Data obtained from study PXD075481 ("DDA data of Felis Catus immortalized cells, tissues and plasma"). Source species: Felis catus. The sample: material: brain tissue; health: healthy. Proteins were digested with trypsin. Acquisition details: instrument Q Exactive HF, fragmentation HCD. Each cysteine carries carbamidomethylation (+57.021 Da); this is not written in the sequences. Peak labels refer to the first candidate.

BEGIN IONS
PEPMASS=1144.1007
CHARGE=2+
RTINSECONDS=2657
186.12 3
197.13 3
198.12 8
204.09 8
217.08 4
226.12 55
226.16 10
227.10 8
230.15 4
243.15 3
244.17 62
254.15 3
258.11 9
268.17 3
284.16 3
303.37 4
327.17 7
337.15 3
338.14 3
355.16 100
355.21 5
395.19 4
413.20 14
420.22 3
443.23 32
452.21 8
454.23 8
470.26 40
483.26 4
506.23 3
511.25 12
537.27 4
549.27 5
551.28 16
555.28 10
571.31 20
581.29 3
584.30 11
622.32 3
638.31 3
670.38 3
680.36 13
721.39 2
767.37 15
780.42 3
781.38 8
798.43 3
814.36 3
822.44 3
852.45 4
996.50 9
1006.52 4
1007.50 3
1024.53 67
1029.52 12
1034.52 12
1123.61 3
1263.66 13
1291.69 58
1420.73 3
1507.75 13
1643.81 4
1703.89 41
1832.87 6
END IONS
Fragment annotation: 244.17 -> y2; 470.26 -> y4; 571.31 -> y5; 670.38 -> y6; 798.43 -> y7; 1024.53 -> y9; 1123.61 -> y10; 1291.69 -> y12; 1420.73 -> y13; 1507.75 -> y14; 1703.89 -> y16; 852.45 -> y16++; 1029.52 -> y19++; 230.15 -> b2; 584.30 -> b5; 780.42 -> b7; 996.50 -> b9; 1263.66 -> b12; 226.16 -> y2-H2O; 1006.52 -> y9-H2O; 1007.50 -> y9-NH3; 197.13 -> int. PV; 198.12 -> int. PQ-CO; 217.08 -> int. SE; 226.12 -> int. PQ; 227.10 -> int. EP; 258.11 -> int. QE; 268.17 -> int. PAV; 284.16 -> int. PVS; 337.15 -> int. PQE-H2O; 355.16 -> int. PQE; 413.20 -> int. EPVS; 452.21 -> int. PQEP; 454.23 -> int. QEPV; 551.28 -> int. PQEPV; 555.28 -> int. PEQVT; 581.29 -> int. PVSEPA; 622.32 -> int. PAVPEQ; 638.31 -> int. PQEPVS
Assignment: TKPQEPVSEPAVPEQVTPEPK
How sure: 99%
Modifications: none | Molecular formula: C101H163N25O35 | Theoretical neutral mass: 2286.1743 Da | Bonds covered: 12 of 20 | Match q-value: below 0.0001 | Source protein: Rabphilin 3A (RPH3A, A0ABI7YCX7) | Residues: 190-210 | Order not shown by the fragments: T1-K2, P3-E5, P6-V7, P10-A11, P13-E14, P18-E19, P20-K21